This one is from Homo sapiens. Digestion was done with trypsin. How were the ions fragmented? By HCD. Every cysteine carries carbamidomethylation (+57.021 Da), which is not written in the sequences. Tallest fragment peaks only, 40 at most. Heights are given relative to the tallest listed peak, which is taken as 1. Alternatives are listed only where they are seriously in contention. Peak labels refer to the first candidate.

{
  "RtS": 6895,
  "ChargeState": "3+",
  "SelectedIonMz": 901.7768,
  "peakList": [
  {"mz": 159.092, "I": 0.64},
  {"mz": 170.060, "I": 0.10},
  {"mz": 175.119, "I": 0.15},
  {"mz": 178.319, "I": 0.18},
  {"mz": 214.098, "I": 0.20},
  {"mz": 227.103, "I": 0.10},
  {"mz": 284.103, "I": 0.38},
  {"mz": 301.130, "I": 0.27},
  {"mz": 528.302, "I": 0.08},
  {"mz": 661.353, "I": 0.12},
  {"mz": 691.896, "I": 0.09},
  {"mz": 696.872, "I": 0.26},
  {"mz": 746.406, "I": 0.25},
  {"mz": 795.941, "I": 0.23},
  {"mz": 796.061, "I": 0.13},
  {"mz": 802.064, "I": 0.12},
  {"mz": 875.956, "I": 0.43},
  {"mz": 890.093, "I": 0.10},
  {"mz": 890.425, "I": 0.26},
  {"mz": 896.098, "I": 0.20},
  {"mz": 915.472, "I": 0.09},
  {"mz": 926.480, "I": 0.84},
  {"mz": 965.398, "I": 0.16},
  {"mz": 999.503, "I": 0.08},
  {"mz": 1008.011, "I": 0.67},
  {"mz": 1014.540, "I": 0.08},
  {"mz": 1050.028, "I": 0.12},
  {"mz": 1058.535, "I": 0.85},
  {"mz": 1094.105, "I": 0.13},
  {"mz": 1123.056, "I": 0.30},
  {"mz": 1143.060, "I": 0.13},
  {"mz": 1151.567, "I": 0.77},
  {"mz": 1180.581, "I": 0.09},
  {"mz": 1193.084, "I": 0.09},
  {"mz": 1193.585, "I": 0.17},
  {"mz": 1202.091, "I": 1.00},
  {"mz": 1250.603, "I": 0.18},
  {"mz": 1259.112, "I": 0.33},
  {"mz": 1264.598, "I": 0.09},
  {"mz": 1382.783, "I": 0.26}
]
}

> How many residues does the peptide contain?
23 amino acid residues.

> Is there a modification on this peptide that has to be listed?
The answer is no.

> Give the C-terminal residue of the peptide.
R = arginine.

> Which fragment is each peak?
175.119: y1 +R
528.302: y9 2+
661.353: y11 2+ +HE
696.872: y12 2+ +A
746.406: y13 2+ +V
795.941: y14 2+ +V
875.956: y15 2+ +C
926.480: y16 2+ +T
1008.011: y17 2+ +Y
1058.535: y18 2+ +T
1123.056: y19 2+ +E
1151.567: y20 2+ +G
1202.091: y21 2+ +T
1259.112: y22 2+ +N
301.130: b2 +WN
999.503: y17-NH3 2+
1050.028: y18-NH3 2+
1143.060: y20-NH3 2+
1193.084: y21-H2O 2+
1193.585: y21-NH3 2+
1250.603: y22-NH3 2+
284.103: b2-NH3
896.098: parent-NH3 3+
159.092: imm. W

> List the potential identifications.
WNTGETYTCVVAHEALPNRVTER
How sure: very likely, 90%

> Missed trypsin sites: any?
n = 1; after R19.